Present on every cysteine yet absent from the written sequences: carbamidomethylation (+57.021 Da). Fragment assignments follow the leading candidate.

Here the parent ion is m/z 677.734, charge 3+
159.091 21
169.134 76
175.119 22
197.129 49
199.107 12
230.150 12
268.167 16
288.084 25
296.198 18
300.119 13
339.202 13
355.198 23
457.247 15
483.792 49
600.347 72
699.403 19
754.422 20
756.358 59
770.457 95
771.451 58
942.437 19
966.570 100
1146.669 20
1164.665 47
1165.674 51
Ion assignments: 966.570 is y9; 770.457 is y7; 169.134 is internal-PV-CO; 600.347 is y5; 1165.674 is y11 M+1; 197.129 is internal-PV; 483.792 is y9^2; 1164.665 is y11; 175.119 is y1; 159.091 is imm W; 1146.669 is y11-H2O; 754.422 is b7; 699.403 is y6; 268.167 is internal-PVA; 339.202 is internal-QPI; 230.150 is internal-KT; 199.107 is internal-TP
Candidates: {"WKTPAAVLPTPVAVSQPIR": "90%"}
Elemental formula: C95H155N25O24
Theoretical neutral mass: 2030.1677 Da
Explained intensity: 75%
Cleavages seen: 7 of 18
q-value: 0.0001
From protein: Afadin (Afdn, Q9QZQ1)
Protein positions: 1343-1361
Order taken from the database: W1-V7, P9-T10, P11-V12, S15-I18

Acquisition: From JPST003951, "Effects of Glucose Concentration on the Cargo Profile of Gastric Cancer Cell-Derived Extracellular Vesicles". Sample: Mus musculus. Sample conditions: strain: GAN-KP gastric cancer cells; material: extracellular vesicles from conditioned medium. Proteolysis: trypsin. Which instrument? Q Exactive.